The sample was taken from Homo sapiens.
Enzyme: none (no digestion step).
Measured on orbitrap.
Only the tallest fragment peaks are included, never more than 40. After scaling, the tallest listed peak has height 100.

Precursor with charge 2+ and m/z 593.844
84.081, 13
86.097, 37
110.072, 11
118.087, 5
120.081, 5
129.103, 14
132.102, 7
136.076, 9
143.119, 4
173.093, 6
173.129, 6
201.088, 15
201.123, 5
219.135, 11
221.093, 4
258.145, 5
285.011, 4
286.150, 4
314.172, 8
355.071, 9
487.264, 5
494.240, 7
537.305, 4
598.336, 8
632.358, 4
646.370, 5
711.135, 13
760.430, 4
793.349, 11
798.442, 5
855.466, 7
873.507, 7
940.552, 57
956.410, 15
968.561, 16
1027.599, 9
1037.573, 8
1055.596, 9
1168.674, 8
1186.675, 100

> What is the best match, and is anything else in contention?
REPSKSLGISI
Chance of being right: 99%

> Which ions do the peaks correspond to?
{"y1": 132.102, "y2": 219.135, "b2": 286.150, "b5": 598.336, "b7": 798.442, "b8": 855.466, "b9": 968.561, "b10": 1055.596, "y2-H2O": 201.123, "b10-H2O": 1037.573, "a10": 1027.599, "parent": 1186.675, "internal-SLG": 258.145, "imm K-NH3": 84.081, "imm L/I": 86.097}

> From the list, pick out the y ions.
y1 and y2.

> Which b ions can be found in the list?
b2, b5, b7, b8, b9 and b10.